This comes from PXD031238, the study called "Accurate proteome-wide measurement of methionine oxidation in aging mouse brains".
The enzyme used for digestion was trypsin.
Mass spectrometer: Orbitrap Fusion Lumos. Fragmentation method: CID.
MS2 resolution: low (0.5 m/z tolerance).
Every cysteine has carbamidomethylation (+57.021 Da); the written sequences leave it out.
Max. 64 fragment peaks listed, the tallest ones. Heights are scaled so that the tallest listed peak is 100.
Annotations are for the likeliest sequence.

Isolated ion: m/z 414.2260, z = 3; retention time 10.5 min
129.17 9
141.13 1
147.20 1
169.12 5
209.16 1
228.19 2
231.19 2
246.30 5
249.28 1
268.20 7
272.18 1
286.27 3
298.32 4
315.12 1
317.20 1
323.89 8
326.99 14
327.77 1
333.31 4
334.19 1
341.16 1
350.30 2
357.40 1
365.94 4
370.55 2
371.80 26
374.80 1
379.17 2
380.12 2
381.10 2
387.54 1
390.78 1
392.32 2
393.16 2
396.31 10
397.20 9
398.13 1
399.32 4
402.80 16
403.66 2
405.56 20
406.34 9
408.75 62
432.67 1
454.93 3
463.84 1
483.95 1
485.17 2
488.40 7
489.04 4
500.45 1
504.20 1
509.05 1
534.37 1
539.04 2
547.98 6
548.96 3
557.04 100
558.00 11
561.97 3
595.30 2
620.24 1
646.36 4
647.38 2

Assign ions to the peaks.
mz,ion
333.31,y3 +VSK
646.36,y6 +PTD
323.89,y6 2+
488.40,y10 2+
557.04,y11 2+ +H
371.80,y11 3+
298.32,b6 2+
454.93,b9 2+ +PTD
129.17,y1-H2O
647.38,y6 isotope

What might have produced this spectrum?
KHGGSKPTDVSK
Conf.: 99%